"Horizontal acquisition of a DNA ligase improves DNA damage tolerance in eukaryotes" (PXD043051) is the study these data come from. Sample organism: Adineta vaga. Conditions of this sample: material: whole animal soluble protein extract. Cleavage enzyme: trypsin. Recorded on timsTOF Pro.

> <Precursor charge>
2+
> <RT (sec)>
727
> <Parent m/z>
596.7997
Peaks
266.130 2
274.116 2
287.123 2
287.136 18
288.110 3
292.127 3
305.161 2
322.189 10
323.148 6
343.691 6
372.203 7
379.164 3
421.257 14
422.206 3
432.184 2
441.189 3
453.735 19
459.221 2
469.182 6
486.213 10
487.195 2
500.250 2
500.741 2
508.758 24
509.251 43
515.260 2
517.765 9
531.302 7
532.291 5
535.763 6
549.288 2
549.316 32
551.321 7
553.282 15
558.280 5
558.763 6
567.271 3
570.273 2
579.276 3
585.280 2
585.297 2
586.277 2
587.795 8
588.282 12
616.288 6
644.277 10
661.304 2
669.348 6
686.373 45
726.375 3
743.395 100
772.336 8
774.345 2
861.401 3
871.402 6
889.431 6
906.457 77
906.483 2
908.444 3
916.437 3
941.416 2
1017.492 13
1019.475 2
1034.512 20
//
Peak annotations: b3+ at 287.136 | y2-NH3+ at 305.161 | y2+ at 322.189 | int GHQ at 323.148 | y5++ at 343.691 | y6++ at 372.203 | y3+ at 421.257 | b4-H2O+ at 432.184 | y7++ at 453.735 | int QYGH at 486.213 | b9-H2O++ at 500.741 | y8-NH3++ at 509.251 | y8++ at 517.765 | y4-H2O+ at 531.302 | y4-NH3+ at 532.291 | y4+ at 549.316 | y9++ at 553.282 | parent-H2O++ at 587.795 | parent-NH3++ at 588.282 | a6+ at 616.288 | b6+ at 644.277 | y5-NH3+ at 669.348 | y5+ at 686.373 | y6-NH3+ at 726.375 | y6+ at 743.395 | b7+ at 772.336 | b8+ at 871.402 | y7-NH3+ at 889.431 | y7+ at 906.457 | y8-NH3+ at 1017.492 | y8+ at 1034.512
Ranked matches:
- SAQYGHQVFR | confident
Mods: none | Share of listed intensity explained: 81% | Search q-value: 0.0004 | Measured neutral mass: 1191.585 Da | Peptide ends: one end was not made by the enzyme | Order not shown by the fragments: F9-R10